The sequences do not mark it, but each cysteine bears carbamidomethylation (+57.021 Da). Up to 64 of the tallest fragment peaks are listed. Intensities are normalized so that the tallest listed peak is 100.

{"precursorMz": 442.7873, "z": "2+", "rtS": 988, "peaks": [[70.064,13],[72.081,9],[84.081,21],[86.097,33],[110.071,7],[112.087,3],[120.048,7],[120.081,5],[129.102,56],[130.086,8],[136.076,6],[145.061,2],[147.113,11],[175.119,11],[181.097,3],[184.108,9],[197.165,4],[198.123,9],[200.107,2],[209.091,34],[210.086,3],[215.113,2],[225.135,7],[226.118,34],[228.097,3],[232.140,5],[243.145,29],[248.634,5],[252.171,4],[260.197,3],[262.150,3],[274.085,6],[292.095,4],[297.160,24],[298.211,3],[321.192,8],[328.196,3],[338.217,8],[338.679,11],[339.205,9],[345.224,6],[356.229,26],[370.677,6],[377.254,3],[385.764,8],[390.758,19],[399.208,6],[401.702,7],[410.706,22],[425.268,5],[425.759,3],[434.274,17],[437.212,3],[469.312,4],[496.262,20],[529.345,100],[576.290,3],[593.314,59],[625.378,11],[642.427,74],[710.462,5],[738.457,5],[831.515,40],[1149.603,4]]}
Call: NKILAIGR [0.99]
PTMs: none; Chemical formula: C39H73N13O10; Monoisotopic mass: 883.5603 Da; Bonds covered: 7 of 7; Protein match: Serine/threonine-protein phosphatase (SMACR_02648, A0A8S9A841); Location: 451-458; Measured neutral mass: 883.560 Da
Identified fragments:
84.081: imm. K-NH3
86.097: imm. L/I
112.087: imm. R-NH3
175.119: y1
215.113: y2-NH3
225.135: b2-H2O
226.118: b2-NH3
232.140: y2
243.145: b2
298.211: int ILA
328.196: y3-NH3
338.217: b3-H2O
339.205: b3-NH3
345.224: y3
356.229: b3
377.254: y7-NH3^2
385.764: y7^2
434.274: p-NH3^2
469.312: b4
529.345: y5
642.427: y6

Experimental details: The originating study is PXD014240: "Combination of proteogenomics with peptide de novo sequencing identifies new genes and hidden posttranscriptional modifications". Derived from Sordaria macrospora. Sample conditions: strain: R19027 (wild type); genotype: wild type; genome: PRJNA391581; material: mycelium; time: 7 days; medium: BMM liquid medium; method: trypsin digestion, pH 8. The peptides come from proteins digested with trypsin.